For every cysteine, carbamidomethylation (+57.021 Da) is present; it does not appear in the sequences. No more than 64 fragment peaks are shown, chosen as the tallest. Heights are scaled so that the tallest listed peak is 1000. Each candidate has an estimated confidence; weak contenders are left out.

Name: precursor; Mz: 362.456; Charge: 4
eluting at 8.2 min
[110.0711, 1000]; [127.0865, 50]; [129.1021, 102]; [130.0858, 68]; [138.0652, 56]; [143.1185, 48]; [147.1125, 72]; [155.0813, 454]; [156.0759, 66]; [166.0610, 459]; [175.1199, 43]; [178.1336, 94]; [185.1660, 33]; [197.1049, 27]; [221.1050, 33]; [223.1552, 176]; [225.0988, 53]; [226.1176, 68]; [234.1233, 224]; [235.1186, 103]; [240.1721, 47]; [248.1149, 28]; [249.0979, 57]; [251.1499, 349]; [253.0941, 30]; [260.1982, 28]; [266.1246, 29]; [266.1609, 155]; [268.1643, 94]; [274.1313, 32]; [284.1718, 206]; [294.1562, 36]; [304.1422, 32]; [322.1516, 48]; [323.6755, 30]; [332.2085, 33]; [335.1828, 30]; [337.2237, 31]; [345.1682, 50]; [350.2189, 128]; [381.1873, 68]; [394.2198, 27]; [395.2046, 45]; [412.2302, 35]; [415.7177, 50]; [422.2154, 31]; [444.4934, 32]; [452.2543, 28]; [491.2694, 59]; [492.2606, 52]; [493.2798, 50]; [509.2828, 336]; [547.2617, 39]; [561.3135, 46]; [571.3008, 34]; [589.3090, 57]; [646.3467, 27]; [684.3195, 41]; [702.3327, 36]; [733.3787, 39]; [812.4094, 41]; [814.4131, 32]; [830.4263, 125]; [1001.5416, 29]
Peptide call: VIHPGLPSHPQHK [almost certain, 99%]
Modifications: none
Molecular formula: C66H103N21O16
Neutral mass: 1445.795 Da
Order taken from the database: V1-H3, P4-L6
Fragment annotation: 110.0711 = imm(H); 129.1021 = y1-H2O+; 130.0858 = y1-NH3+; 147.1125 = y1+; 185.1660 = a2+; 266.1609 = y2-H2O+; 268.1643 = int PGL; 284.1718 = y2+; 304.1422 = int PSH-H2O; 322.1516 = int PSH; 323.6755 = y5++; 332.2085 = b3-H2O+; 350.2189 = b3+; 394.2198 = y3-H2O+; 395.2046 = y3-NH3+; 412.2302 = y3+; 415.7177 = y7++; 452.2543 = int PGLPS; 491.2694 = y4-H2O+; 492.2606 = y4-NH3+; 509.2828 = y4+; 547.2617 = int PSHPQ; 589.3090 = int PGLPSH; 646.3467 = y5+; 684.3195 = int PSHPQH; 733.3787 = y6+; 812.4094 = y7-H2O+; 830.4263 = y7+

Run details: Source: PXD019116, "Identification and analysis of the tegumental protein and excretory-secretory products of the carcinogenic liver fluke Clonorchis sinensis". Organisms in this study: Rattus norvegicus and Clonorchis sinensis. Conditions of this sample: time: adult stage. Cleavage enzyme: trypsin. Mass spectrometer used: LTQ Orbitrap Elite.